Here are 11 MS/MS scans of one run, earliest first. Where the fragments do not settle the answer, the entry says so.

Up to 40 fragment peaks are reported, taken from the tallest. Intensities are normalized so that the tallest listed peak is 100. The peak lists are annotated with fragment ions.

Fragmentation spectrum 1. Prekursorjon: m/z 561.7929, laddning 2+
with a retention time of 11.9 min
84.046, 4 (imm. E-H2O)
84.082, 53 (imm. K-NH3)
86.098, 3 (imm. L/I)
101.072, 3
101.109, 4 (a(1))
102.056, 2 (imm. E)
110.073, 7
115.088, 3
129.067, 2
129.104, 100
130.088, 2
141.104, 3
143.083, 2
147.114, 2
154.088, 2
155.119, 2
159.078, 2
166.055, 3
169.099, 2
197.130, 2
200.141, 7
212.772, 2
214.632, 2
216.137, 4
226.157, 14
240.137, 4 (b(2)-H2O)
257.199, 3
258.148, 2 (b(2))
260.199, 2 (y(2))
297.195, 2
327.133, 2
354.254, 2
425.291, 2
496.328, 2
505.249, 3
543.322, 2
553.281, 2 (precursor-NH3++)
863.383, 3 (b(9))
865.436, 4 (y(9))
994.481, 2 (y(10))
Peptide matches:
1. KEAEGSSSSKL: 90%
Formula: C45H79N13O20
Monoisotopic mass: 1121.5564 Da
Precursor error: +13.2 ppm
Matched intensity: 32%
Source protein: Mediator of RNA polymerase II transcription subunit 12 (MED12, Q93074)
Order taken from the database: A3-S9, K10-L11

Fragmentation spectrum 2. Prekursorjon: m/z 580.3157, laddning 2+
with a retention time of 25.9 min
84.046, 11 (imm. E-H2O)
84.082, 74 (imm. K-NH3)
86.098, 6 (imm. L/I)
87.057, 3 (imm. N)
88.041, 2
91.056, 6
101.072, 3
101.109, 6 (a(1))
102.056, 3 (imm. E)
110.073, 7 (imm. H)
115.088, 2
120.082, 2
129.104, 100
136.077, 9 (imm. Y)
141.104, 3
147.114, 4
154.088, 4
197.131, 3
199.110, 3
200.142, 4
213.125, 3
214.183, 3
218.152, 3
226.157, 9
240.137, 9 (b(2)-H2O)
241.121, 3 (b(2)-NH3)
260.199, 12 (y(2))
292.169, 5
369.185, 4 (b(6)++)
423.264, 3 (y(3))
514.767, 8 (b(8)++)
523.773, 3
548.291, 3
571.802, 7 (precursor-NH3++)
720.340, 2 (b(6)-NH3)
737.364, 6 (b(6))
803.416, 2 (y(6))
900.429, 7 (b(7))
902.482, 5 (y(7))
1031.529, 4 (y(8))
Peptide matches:
1. KEVENHYKL: 99%
Formula: C52H82N14O16
Monoisotopic mass: 1158.6033 Da
Precursor error: +11.7 ppm
Matched intensity: 54%
Source protein: Histone PARylation factor 1 (HPF1, Q9NWY4)
Order taken from the database: E4-H6

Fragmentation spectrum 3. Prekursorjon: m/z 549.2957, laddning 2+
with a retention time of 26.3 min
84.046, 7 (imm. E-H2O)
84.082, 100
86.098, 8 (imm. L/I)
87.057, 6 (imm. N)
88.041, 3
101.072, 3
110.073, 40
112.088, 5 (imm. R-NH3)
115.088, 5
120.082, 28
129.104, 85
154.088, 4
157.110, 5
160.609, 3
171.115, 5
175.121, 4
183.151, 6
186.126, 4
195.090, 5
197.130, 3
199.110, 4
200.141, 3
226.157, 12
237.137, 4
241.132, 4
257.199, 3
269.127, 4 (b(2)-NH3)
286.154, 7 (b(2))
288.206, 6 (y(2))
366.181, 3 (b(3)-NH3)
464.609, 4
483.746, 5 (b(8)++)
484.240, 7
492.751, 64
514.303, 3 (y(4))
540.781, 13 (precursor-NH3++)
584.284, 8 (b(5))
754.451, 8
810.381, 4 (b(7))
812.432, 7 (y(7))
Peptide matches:
1. REPSNPERL: 90%
Formula: C45H76N16O16
Monoisotopic mass: 1096.5625 Da
Precursor error: +13.0 ppm
Matched intensity: 17%
Source protein: Eukaryotic translation initiation factor 4B (EIF4B, P23588)
Order taken from the database: R1-E2, P3-N5, P6-E7

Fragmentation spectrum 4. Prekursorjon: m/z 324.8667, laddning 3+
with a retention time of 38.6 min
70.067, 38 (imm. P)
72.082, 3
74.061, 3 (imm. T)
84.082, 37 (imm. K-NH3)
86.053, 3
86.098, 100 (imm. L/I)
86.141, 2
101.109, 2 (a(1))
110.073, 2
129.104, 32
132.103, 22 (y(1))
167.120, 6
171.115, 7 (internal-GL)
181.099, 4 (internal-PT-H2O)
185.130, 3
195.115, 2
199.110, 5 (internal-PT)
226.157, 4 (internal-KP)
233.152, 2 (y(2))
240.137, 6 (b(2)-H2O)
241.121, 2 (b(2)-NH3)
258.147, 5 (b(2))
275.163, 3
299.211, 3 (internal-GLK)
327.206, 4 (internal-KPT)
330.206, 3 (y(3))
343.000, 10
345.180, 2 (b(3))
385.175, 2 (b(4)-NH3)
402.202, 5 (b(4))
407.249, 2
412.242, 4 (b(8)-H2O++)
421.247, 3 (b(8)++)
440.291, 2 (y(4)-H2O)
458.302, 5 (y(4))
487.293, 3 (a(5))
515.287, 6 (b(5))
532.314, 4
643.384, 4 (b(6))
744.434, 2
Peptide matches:
1. KESGLKPTL: 99%
Formula: C43H77N11O14
Monoisotopic mass: 971.5651 Da
Precursor error: +13.5 ppm
Matched intensity: 79%
Source protein: Zinc finger protein 106 (ZNF106, Q9H2Y7)
Order taken from the database: K1-E2

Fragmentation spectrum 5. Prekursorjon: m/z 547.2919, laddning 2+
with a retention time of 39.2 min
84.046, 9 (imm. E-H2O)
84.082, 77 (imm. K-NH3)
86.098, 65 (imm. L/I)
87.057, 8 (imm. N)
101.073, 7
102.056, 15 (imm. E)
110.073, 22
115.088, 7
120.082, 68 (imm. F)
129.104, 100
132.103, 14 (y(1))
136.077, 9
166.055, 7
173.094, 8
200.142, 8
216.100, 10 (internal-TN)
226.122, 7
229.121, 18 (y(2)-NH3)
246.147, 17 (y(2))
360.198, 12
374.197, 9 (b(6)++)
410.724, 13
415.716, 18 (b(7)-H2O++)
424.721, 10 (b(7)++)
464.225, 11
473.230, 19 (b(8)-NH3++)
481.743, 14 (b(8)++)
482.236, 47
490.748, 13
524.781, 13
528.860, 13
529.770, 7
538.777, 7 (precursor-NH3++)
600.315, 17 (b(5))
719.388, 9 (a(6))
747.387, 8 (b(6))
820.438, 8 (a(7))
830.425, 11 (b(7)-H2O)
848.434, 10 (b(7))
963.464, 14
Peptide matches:
1. REKGEFTNL: 99%
Formula: C47H76N14O16
Monoisotopic mass: 1092.5564 Da
Precursor error: +11.8 ppm
Matched intensity: 58%
Source protein: Tripartite motif-containing protein 3 (TRIM3, O75382)
Order taken from the database: R1-E5

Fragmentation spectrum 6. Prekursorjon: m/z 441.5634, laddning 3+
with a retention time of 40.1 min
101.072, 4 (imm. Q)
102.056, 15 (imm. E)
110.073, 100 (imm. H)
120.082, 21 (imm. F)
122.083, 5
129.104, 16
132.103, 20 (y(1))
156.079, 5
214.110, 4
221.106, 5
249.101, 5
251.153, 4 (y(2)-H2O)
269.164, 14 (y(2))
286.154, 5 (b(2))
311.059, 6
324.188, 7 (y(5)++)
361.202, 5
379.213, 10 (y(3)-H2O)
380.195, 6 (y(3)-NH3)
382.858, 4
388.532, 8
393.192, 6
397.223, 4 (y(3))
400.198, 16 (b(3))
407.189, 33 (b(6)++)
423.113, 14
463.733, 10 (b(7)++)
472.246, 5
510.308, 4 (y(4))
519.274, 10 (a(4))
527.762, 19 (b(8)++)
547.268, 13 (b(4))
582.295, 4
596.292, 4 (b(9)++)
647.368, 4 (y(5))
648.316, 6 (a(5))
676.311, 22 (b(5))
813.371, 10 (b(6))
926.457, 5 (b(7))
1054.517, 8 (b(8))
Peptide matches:
1. RENFEHIQHI: 99%
Formula: C58H87N19O17
Monoisotopic mass: 1321.6527 Da
Precursor error: +11.8 ppm
Matched intensity: 80%
Source protein: Schlafen family member 11 (SLFN11, Q7Z7L1)
Order taken from the database: R1-E2

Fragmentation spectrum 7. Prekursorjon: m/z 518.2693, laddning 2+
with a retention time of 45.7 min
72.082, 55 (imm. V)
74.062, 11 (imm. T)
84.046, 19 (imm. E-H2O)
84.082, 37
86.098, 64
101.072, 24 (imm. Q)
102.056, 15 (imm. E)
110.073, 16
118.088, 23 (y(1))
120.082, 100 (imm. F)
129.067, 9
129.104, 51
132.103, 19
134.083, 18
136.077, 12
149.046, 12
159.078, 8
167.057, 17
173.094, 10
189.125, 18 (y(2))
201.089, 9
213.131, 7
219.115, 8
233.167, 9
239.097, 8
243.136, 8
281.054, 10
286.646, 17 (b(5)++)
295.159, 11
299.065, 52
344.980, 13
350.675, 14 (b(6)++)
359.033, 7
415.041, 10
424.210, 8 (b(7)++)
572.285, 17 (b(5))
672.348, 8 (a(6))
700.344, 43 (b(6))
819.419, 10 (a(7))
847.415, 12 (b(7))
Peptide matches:
1. RETGQQFAV: 98%
Formula: C44H70N14O15
Monoisotopic mass: 1034.5145 Da
Precursor error: +9.2 ppm
Matched intensity: 48%
Source protein: Peripheral plasma membrane protein CASK (CASK, O14936)
Order taken from the database: R1-Q5

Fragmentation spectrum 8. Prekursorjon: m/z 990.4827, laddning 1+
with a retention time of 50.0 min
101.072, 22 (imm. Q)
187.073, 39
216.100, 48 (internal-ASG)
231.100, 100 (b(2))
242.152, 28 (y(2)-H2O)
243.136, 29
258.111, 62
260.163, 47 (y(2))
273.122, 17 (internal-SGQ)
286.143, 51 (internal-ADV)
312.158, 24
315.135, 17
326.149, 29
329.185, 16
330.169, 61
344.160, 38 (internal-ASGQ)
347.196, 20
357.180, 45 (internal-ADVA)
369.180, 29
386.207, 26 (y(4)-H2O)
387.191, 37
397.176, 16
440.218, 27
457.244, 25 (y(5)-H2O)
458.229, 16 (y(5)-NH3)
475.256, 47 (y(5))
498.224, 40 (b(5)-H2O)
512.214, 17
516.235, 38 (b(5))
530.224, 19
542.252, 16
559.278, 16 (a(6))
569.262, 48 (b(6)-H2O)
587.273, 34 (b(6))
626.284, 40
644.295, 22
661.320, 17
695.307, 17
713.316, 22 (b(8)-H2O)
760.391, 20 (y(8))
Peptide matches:
1. TEADVASGQL: 40%
2. TEADAVSGQL: 30%
3. TEADAVGSQL: 5%
4. LEADSGASGAL: 5%

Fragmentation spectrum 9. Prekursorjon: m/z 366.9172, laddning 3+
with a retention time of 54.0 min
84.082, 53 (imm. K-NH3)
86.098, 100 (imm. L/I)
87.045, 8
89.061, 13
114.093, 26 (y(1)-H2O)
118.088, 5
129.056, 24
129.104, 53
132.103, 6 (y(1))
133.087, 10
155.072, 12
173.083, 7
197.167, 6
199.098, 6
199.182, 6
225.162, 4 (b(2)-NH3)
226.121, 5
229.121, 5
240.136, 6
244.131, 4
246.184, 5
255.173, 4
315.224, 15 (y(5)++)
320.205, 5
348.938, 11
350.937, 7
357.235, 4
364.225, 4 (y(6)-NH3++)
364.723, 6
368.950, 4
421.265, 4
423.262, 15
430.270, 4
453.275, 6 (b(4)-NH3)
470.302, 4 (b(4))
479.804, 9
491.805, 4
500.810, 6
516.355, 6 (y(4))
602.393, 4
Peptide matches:
1. KLLDLKKQL: 90%
Formula: C51H95N13O13
Monoisotopic mass: 1097.7172 Da
Precursor error: +11.4 ppm
Matched intensity: 46%
Source protein: Methionine--tRNA ligase, cytoplasmic (MARS1, P56192)
Order taken from the database: K1-D4, K6-Q8

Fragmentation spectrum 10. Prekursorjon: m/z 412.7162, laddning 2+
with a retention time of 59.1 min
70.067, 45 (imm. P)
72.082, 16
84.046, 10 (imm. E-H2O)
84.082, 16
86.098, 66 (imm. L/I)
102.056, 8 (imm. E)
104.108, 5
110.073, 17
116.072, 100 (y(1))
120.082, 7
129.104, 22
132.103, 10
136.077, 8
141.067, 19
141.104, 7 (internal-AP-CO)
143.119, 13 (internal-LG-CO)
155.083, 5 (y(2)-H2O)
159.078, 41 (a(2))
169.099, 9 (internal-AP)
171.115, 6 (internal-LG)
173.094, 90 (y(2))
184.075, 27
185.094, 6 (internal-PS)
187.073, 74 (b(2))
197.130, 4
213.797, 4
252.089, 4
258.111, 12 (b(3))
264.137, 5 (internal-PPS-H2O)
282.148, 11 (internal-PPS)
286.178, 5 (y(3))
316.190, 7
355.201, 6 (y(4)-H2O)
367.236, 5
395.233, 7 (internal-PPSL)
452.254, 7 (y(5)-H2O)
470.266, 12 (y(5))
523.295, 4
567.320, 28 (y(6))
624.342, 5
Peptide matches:
1. GEAPPSLGP: 99%
Formula: C36H57N9O13
Monoisotopic mass: 823.4076 Da
Precursor error: +12.4 ppm
Matched intensity: 76%
Source protein: Polyamine deacetylase HDAC10 (HDAC10, Q969S8)
Order taken from the database: G1-E2, P5-S6

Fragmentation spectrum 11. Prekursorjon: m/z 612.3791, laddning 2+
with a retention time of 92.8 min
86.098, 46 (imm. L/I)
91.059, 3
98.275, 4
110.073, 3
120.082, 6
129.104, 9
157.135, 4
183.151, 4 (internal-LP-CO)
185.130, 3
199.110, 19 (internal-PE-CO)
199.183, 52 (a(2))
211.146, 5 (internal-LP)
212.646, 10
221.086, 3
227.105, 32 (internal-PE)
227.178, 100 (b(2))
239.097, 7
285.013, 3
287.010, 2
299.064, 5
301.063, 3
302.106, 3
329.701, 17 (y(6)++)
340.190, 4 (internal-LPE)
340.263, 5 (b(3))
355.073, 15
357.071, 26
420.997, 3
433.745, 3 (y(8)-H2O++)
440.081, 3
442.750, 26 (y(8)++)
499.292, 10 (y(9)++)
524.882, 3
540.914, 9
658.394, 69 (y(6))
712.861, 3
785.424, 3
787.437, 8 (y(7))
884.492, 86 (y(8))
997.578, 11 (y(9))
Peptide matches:
1. ILLPEPSIRSV: 90%
Formula: C56H98N14O16
Monoisotopic mass: 1222.7285 Da
Precursor error: +12.3 ppm
Matched intensity: 79%
Source protein: Beta-adrenergic receptor kinase 1 (GRK2, P25098)
Order taken from the database: P6-V11

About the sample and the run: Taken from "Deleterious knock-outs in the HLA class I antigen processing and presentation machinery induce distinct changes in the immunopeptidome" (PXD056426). The sample was obtained from Homo sapiens. The study examines how knocking out single genes of the HLA class I antigen processing and presentation machinery (B2M, TAP1, TAP2, TAPBP, IRF2, PDIA3, ERAP1, GANAB, SPPL3, CANX, CALR) in isogenic HAP1 cells changes the presented immunopeptidome compared with wild type cells. Three biological replicates per clone were immunoprecipitated for HLA-I peptides and measured by DDA and DIA, alongside shotgun proteomics. Sample details: strain: HAP1; material: cultured cells; extract: HLA class I immunopeptides (W6/32 immunoprecipitation). The peptides under study were measured in the absence of a protease digestion step. Precursors were fragmented using HCD; instrument: Q Exactive HF.